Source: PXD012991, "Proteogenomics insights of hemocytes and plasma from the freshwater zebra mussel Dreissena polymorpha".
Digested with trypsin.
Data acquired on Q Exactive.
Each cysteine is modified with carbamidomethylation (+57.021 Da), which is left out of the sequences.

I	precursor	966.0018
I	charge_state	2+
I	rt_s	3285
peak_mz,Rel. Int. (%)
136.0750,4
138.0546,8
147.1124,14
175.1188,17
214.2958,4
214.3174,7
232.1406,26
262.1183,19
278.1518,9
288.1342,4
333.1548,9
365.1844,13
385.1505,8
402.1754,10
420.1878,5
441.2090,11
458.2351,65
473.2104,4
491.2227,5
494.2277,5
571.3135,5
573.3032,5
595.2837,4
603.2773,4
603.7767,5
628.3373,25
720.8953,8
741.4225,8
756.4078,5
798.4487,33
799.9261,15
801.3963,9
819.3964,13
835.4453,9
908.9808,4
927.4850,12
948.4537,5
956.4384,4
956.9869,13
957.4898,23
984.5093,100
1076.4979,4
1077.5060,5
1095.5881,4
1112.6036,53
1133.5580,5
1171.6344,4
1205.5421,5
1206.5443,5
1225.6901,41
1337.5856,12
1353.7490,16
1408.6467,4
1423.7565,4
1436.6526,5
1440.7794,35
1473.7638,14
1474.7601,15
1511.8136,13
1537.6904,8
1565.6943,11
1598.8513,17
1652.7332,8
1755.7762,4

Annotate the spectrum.
| m/z | ion |
|---|---|
| 175.1188 | y1 |
| 232.1406 | y2 |
| 458.2351 | y4 |
| 571.3135 | y5 |
| 628.3373 | y6 |
| 741.4225 | y7 |
| 798.4487 | y8 |
| 927.4850 | y9 |
| 984.5093 | y10 |
| 1112.6036 | y11 |
| 1225.6901 | y12 |
| 1353.7490 | y13 |
| 1440.7794 | y14 |
| 720.8953 | y14 2+ |
| 1511.8136 | y15 |
| 756.4078 | y15 2+ |
| 1598.8513 | y16 |
| 799.9261 | y16 2+ |
| 835.4453 | y17 2+ |
| 908.9808 | y18 2+ |
| 262.1183 | b3 |
| 333.1548 | b4 |
| 420.1878 | b5 |
| 491.2227 | b6 |
| 819.3964 | b9 |
| 1133.5580 | b12 |
| 1473.7638 | b16 |
| 441.2090 | y4-NH3 |
| 1095.5881 | y11-NH3 |
| 1423.7565 | y14-NH3 |
| 402.1754 | b5-H2O |
| 473.2104 | b6-H2O |
| 801.3963 | b9-H2O |
| 956.9869 | parent-H2O 2+ |
| 957.4898 | parent-NH3 2+ |
| 1474.7601 | b16 iso1 |

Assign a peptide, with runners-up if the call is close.
GGFASASQLKGEGLGLPEGR, very strong
Likely interfering peptide: LAEQAERYDEMVESMK/2 at m/z 964.94, with y1 147.1124, y2 278.1518, y3 365.1844, y4 494.2277, b9 1076.4979, b10 1205.5421